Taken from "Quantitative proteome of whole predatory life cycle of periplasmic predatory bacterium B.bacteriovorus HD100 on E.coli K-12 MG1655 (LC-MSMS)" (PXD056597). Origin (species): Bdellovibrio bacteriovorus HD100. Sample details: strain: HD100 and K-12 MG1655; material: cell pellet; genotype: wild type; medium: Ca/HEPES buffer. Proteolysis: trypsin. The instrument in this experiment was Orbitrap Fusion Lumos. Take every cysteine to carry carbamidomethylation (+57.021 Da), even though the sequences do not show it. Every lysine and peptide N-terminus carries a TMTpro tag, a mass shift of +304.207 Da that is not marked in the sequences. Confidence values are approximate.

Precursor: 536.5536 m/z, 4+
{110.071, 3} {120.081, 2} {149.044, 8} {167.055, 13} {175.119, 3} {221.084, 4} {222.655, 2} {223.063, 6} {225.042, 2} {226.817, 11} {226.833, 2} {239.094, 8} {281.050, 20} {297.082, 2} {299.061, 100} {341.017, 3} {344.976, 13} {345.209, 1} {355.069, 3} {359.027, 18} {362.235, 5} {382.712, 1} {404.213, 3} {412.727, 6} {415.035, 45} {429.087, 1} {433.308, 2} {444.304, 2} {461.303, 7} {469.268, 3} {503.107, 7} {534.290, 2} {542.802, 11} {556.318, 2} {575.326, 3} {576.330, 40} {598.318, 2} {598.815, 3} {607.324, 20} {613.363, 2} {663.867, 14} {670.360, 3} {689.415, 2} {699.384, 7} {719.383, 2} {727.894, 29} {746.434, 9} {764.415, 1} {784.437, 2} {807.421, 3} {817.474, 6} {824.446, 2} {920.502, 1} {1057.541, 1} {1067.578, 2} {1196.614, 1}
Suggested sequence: GVDIGAIEFIHNELRR [secure]
PTMs: only the fixed ones
Formula: C89[13C]7H156N26[15N]2O27
Backbone bonds with an ion: 12 of 15
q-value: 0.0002
Source protein: Sugar ABC transporter, ATP-binding protein (rbsA, Q6MQM1)
Protein positions: 424-439
Organism: Bdellovibrio bacteriovorus
Fragment annotation:
* 110.071 = H immonium
* 120.081 = F immonium
* 175.119 = y1
* 222.655 = y3 2+
* 362.235 = b1
* 404.213 = y6-NH3 2+
* 412.727 = y6 2+
* 433.308 = a2
* 444.304 = y3
* 461.303 = b2
* 469.268 = y7 2+
* 534.290 = y8-NH3 2+
* 542.802 = y8 2+
* 556.318 = y4-NH3
* 576.330 = b3
* 598.318 = y9-H2O 2+
* 598.815 = y9-NH3 2+
* 607.324 = y9 2+
* 663.867 = y10 2+
* 670.360 = y5-NH3
* 689.415 = b4
* 699.384 = y11 2+
* 719.383 = y12-NH3 2+
* 727.894 = y12 2+
* 746.434 = b5
* 784.437 = y13 2+
* 807.421 = y6-NH3
* 817.474 = b6
* 824.446 = y6
* 920.502 = y7-NH3
* 1067.578 = y8-NH3
* 1196.614 = y9-NH3